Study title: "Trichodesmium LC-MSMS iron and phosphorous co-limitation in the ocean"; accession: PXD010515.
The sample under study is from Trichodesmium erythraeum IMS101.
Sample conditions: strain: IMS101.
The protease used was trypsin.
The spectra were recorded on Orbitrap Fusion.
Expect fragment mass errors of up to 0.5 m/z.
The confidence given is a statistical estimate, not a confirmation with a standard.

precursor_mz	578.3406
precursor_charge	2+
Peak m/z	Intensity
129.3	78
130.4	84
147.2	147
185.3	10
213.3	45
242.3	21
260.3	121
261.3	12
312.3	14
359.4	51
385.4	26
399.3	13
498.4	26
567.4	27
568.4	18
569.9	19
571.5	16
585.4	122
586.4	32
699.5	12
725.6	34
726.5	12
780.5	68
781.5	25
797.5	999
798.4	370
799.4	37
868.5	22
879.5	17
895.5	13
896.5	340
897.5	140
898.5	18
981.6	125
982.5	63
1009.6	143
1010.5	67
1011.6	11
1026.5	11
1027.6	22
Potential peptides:
1. RVEISPDVLK (99%)
Modified residues: none
Elemental formula: C51H90N14O16
Monoisotopic mass: 1154.6659 Da
Error: +0.6 ppm
Bond coverage: 6 of 9
Organism: Trichodesmium erythraeum
Assigned peaks: 147.2 [y1], 242.3 [y2-H2O], 260.3 [y2], 359.4 [y3], 385.4 [b3], 498.4 [b4], 567.4 [b5-H2O], 585.4 [b5], 586.4 [b5 isotope], 780.5 [b7-NH3], 781.5 [b7-NH3 isotope], 797.5 [b7], 798.4 [b7 isotope], 868.5 [a8], 896.5 [b8], 897.5 [b8 isotope], 981.6 [y9-H2O], 1009.6 [b9], 1010.5 [b9 isotope]